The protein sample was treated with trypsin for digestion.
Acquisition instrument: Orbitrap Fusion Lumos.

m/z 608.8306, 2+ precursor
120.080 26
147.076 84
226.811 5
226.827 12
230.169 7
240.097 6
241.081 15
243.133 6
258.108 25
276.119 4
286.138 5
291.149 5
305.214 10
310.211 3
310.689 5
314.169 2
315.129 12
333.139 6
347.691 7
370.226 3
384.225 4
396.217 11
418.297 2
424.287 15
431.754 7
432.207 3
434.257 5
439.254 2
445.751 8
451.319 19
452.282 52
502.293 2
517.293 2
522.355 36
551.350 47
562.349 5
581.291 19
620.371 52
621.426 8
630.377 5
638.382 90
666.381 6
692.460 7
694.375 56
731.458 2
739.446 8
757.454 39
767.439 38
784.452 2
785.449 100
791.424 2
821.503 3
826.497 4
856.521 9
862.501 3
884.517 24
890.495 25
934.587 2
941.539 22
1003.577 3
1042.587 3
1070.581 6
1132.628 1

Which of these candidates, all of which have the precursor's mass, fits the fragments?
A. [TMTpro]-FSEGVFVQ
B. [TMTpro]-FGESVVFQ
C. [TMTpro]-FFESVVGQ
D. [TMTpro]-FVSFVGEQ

Final answer: D, [TMTpro]-FVSFVGEQ. b and y ion matches: 3 for A, 3 for B, 3 for C and 11 for D.

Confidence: almost certain, 99%
Explained peaks:
120.080 immonium F
147.076 y1
258.108 y2-H2O
276.119 y2
286.138 int VGE
305.214 intact tag
315.129 y3-H2O
333.139 y3
424.287 a1
432.207 y4
452.282 b1
551.350 b2
620.371 b3-H2O
638.382 b3
757.454 a4
767.439 b4-H2O
785.449 b4
856.521 a5
884.517 b5
941.539 b6
1042.587 a7
1070.581 b7